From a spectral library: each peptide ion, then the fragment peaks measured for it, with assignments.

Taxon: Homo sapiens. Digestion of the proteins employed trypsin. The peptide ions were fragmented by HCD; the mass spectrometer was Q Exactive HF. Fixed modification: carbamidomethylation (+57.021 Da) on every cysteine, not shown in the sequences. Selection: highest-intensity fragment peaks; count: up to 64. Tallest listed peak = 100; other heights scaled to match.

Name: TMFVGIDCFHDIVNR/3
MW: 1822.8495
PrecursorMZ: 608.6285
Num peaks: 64
120.0809 100 F immonium
129.1023 20
130.0652 18
130.0864 17
133.0432 10 C(cam) immonium
136.0758 23
143.1180 9
147.1129 22
157.0972 42
159.0919 9
165.1024 13
167.0552 7
175.1190 18 y1
178.0534 63
185.0924 11
185.1649 12
199.1806 16
201.1236 9
202.0826 9
205.1008 40 a2
205.7471 11
210.0255 27
213.1600 8
219.1494 17
225.0431 16
227.1750 7
233.0955 26 b2
233.1315 8
239.0949 21
247.1440 8
261.1562 11
276.1339 6
298.1754 13
299.0611 7
304.1663 7 int. FVG
323.2074 7
351.2029 19
363.1864 7
378.7267 7
383.1932 9
390.1977 7
411.2609 12
433.2977 16
434.2407 7
480.2454 18
501.3141 10 y4
512.2340 9
530.7537 8 y8++
565.2451 7
581.2930 35
588.2692 10 y9++
616.3406 14 y5
673.3196 29 y11++
676.3389 7
707.3729 21
722.8533 9 y12++
753.4002 16 y6
791.3735 7
793.3961 11
798.4014 7
989.5590 17
990.5220 12
1060.4940 7 y8
1175.5312 11 y9
Certainty: fairly confident